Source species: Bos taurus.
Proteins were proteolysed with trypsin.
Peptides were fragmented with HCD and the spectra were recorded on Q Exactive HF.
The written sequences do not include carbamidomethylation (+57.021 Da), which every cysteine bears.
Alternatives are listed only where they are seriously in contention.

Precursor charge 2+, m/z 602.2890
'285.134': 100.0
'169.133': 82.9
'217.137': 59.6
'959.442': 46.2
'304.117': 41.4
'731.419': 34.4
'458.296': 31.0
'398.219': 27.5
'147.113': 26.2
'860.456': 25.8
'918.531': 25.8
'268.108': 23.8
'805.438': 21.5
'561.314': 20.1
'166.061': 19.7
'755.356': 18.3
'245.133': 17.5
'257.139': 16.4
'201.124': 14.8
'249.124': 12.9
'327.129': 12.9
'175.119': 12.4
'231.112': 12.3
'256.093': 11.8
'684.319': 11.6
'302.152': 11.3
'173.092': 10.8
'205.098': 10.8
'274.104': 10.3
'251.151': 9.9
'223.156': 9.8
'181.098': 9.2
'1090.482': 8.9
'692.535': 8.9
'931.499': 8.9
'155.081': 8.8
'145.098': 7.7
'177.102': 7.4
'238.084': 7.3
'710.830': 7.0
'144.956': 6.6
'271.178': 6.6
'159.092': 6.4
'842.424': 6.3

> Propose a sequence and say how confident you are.
LMGFASFDSTK, firm

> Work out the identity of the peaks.
217.137 (a2); 959.442 (y9); 147.113 (y1); 755.356 (y7); 245.133 (b2); 684.319 (y6); 302.152 (b3); 1090.482 (y10)
Probable second peptide in the scan: GDTAEGLSWLR (2+, m/z 602.80): 175.119 (y1); 274.104 (b3); 561.314 (y4); 731.419 (y6); 860.456 (y7); 931.499 (y8)